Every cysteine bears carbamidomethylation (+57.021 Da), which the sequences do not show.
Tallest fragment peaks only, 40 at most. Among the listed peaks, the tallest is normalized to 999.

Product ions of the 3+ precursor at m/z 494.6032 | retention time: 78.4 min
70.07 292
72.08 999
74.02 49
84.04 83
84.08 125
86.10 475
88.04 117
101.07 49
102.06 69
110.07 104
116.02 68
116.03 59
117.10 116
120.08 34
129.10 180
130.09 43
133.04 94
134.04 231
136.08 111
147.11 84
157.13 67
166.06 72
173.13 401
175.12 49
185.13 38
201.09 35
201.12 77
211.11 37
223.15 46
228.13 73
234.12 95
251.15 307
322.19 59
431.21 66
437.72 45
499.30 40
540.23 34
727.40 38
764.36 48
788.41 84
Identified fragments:
72.08	imm. V
86.10	imm. L/I
129.10	y1-H2O
84.08	imm. K-NH3
88.04	imm. D
110.07	imm. H
147.11	y1
84.04	imm. E-H2O
228.13	b2
102.06	imm. E
101.07	imm. Q
130.09	y1-NH3
499.30	y4
727.40	y6
211.11	b2-NH3
Candidate sequences:
1. VQEAIDVLDKHSK 0.90
Mods: none
Formula: C64H108N18O22
Error: -0.5 ppm
Share of listed intensity explained: 49%
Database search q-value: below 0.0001
Stretches of unproven order: V1-Q2, E3-V7, L8-D9, K10-S12

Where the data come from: The sample analysed here came from Trichoplax sp. H2. Experimental condition: material: whole animals. Protein digestion was performed with trypsin. Run on Q Exactive, fragmented with HCD.